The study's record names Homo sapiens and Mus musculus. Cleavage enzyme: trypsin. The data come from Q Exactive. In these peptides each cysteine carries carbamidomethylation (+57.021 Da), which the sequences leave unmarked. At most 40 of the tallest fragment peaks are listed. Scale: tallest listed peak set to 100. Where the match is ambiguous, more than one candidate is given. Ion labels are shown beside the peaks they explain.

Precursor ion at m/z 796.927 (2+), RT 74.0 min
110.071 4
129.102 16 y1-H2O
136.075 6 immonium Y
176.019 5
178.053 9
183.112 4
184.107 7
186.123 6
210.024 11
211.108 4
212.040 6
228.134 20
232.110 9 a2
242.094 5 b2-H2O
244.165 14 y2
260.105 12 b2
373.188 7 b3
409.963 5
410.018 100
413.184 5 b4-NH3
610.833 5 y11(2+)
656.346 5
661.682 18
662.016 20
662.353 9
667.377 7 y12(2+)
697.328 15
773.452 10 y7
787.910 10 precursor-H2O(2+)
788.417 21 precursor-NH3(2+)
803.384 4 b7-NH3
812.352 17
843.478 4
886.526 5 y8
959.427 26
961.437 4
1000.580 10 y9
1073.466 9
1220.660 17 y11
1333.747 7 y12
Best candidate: QMIGYNLATKQTPK, probability 90%
Elemental formula: C70H117N19O21S
Monoisotopic mass: 1591.8392 Da
Share of listed intensity explained: 35%
Backbone bonds with an ion: 6 of 13
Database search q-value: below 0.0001